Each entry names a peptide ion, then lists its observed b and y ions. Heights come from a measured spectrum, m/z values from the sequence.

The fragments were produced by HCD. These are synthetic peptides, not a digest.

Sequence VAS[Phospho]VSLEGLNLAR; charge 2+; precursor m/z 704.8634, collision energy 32
171.113 12% <b2>
175.119 8% <y1>
246.156 7% <y2>
338.111 10% <b3>
359.240 4% <y3>
473.283 14% <y4>
586.367 8% <y5>
643.389 64% <y6>
772.431 64% <y7>
885.515 37% <y8>
972.547 100% <y9>
1071.616 9% <y10>
1238.614 4% <y11>

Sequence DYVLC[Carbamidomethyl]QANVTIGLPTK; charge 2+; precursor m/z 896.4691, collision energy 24
147.113 5% <y1>
248.160 3% <y2>
279.098 52% <b2>
345.213 100% <y3>
378.166 79% <b3>
458.297 14% <y4>
491.250 21% <b4>
515.319 47% <y5>
628.403 14% <y6>
651.281 9% <b5>
651.348 14% <y12++>
707.890 26% <y13++>
729.451 33% <y7>
757.424 8% <y14++>
779.339 6% <b6>
828.519 9% <y8>
850.376 11% <b7>
942.562 30% <y9>
964.419 4% <b8>
1013.599 41% <y10>
1063.488 21% <b9>
1141.658 39% <y11>
1164.535 4% <b10>
1277.620 3% <b11>
1301.688 65% <y12>
1334.641 5% <b12>
1414.772 36% <y13>
1447.725 8% <b13>
1513.841 3% <y14>

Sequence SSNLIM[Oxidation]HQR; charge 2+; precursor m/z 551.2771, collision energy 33
175.071 26% <b2>
175.119 40% <y1>
289.114 57% <b3>
303.178 36% <y2>
350.682 10% <y5++>
402.198 69% <b4>
407.224 13% <y6++>
440.236 67% <y3>
464.245 43% <y7++>
507.761 38% <y8++>
587.272 99% <y4>
700.356 100% <y5>
813.440 37% <y6>

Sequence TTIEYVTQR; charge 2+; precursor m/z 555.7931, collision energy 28
203.103 32% <b2>
303.178 3% <y2>
316.187 4% <b3>
333.682 1% <y5++>
404.225 22% <y3>
445.229 8% <b4>
454.745 8% <y7++>
503.294 27% <y4>
505.269 2% <y8++>
608.293 2% <b5>
666.357 80% <y5>
795.400 100% <y6>
908.484 69% <y7>
1009.531 3% <y8>

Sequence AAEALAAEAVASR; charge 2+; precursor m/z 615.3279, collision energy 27
143.081 20% <b2>
175.119 17% <y1>
262.151 8% <y2>
272.124 25% <b3>
333.188 9% <y3>
343.161 31% <b4>
432.257 8% <y4>
456.245 21% <b5>
503.294 21% <y5>
527.282 16% <b6>
598.320 8% <b7>
632.336 33% <y6>
703.373 73% <y7>
727.362 3% <b8>
774.410 100% <y8>
798.399 4% <b9>
887.495 41% <y9>
958.532 24% <y10>
1087.574 8% <y11>

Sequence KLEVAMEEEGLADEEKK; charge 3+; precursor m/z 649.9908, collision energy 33
147.113 31% <y1>
242.186 7% <b2>
275.208 30% <y2>
360.182 15% <y6++>
371.229 7% <b3>
401.212 7% <b7++>
404.250 11% <y3>
416.724 11% <y7++>
445.235 17% <y8++>
470.297 17% <b4>
509.756 5% <y9++>
530.255 7% <b9++>
533.293 23% <y4>
541.334 34% <b5>
558.766 4% <b10++>
574.278 6% <y10++>
638.799 4% <y11++>
648.320 46% <y5>
650.826 6% <b12++>
672.375 40% <b6>
704.319 8% <y12++>
719.357 100% <y6>
739.838 13% <y13++>
789.372 10% <y14++>
801.417 36% <b7>
832.441 24% <y7>
853.893 13% <y15++>
889.463 78% <y8>
910.435 10% <y16++>
930.460 32% <b8>
1018.505 24% <y9>
1059.503 9% <b9>
1116.524 43% <b10>
1147.548 15% <y10>
1276.590 9% <y11>
1407.631 3% <y12>
1478.668 4% <y13>

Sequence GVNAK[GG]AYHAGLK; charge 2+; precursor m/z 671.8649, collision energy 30
147.113 20% <y1>
157.097 17% <b2>
260.197 4% <y2>
271.140 41% <b3>
317.218 18% <y3>
342.177 15% <b4>
388.255 30% <y4>
501.280 21% <y8++>
525.314 30% <y5>
536.799 42% <y9++>
542.270 6% <b10++>
584.315 13% <b5>
593.820 100% <y10++>
598.812 3% <b11++>
643.354 20% <y11++>
655.352 8% <b6>
688.378 43% <y6>
759.415 88% <y7>
818.416 6% <b7>
955.474 11% <b8>
1001.553 45% <y8>
1026.512 12% <b9>
1072.590 28% <y9>
1083.533 6% <b10>
1186.633 19% <y10>
1196.617 10% <b11>